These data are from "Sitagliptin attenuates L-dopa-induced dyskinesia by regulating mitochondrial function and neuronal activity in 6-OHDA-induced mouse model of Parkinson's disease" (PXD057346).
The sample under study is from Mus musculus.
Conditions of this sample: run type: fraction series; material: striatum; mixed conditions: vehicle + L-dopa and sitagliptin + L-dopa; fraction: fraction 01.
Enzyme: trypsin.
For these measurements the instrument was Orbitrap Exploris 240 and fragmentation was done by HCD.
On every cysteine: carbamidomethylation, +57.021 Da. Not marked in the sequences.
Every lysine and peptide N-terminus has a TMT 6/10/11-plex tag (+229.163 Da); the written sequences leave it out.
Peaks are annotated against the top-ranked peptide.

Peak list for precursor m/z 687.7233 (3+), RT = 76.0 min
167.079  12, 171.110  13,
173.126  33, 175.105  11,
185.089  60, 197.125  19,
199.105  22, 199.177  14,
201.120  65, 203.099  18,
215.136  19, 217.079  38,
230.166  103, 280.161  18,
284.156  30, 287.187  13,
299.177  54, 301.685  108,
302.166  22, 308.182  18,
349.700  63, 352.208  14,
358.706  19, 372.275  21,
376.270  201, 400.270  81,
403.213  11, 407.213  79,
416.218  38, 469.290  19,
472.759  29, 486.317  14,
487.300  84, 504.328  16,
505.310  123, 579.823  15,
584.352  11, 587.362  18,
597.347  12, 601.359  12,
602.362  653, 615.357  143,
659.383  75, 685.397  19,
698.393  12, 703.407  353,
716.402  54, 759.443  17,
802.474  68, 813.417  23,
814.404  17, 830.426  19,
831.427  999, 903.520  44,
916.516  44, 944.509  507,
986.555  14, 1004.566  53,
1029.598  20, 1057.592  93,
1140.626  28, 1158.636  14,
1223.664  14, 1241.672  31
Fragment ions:
171.110	int(TP-CO)
173.126	int(IS-CO)
175.105	int(TT-CO)
185.089	int(TT-H2O)
197.125	int(IT-H2O)
199.105	int(TP)
201.120	int(IS)
203.099	int(TT)
215.136	int(IT)
217.079	int(TN[Deamidated])
230.166	tag ion
284.156	int(TTV-H2O)
287.187	b1
301.685	y3^2
302.166	int(TTV)
352.208	y4^2
372.275	a2
376.270	y1
400.270	b2
403.213	int(TTVT)
469.290	b3-H2O
487.300	b3
505.310	y2
584.352	y3-H2O
587.362	a4
597.347	b4-H2O
602.362	y3
615.357	b4
685.397	y4-H2O
698.393	b5-H2O
703.407	y4
716.402	b5
802.474	y5
813.417	b6-H2O
814.404	b6-NH3
831.427	b6
903.520	y6
916.516	a7
944.509	b7
986.555	y7-H2O
1004.566	y7
1029.598	a8
1057.592	b8
1140.626	b9-H2O
1158.636	b9
1241.672	b10-H2O
Top candidate: GISQTN[Deamidated]LITTVTPEK [0.99]
Modified residues: deamidation on N6; Formula: C85[13C]8H159N19[15N]2O30; Error: -14.1 ppm; Share of listed intensity explained: 89%; Backbone bonds with an ion: 14 of 14; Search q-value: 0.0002